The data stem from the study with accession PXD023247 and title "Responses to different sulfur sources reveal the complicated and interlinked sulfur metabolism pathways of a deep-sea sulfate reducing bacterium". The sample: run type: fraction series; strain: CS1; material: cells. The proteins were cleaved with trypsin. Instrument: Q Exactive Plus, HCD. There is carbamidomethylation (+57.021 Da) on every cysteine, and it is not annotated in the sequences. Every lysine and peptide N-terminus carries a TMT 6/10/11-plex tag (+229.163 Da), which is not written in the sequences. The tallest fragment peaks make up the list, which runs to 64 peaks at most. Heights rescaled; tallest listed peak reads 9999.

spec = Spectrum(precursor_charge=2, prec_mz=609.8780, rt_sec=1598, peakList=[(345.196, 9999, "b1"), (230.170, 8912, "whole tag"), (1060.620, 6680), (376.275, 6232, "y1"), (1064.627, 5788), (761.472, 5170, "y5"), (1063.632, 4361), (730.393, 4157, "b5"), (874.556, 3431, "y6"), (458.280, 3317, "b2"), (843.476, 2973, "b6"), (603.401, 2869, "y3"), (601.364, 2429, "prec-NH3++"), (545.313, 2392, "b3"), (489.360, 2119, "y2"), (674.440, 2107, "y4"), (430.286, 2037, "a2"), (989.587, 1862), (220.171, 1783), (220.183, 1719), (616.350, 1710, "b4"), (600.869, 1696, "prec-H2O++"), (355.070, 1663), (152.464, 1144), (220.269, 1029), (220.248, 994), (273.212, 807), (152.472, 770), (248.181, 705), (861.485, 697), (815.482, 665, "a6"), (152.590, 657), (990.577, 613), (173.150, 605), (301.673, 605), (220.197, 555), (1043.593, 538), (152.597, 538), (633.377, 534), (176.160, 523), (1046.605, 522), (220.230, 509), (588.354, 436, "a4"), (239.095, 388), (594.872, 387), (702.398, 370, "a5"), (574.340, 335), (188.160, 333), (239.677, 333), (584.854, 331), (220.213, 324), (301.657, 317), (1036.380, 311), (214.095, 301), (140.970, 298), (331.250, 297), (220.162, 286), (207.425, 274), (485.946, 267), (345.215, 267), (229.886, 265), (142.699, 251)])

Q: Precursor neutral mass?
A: Evaluating 2 × (m/z − 1.00728) gives 1217.741 Da.

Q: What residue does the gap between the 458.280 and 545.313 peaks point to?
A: The difference is 87.033, which corresponds to serine (S), residue mass 87.032.

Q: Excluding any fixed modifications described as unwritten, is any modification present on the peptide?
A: Modifications to report: none.

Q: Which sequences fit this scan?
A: DISANIK
Confidence: 0.99

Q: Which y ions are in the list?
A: y1, y2, y3, y4, y5 and y6.

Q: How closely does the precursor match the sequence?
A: The mass error is +2.4 ppm, as the calculated m/z is 609.8765.

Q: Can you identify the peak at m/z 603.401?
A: m/z 603.401: y3, the last 3 residues (NIK), charge 1+.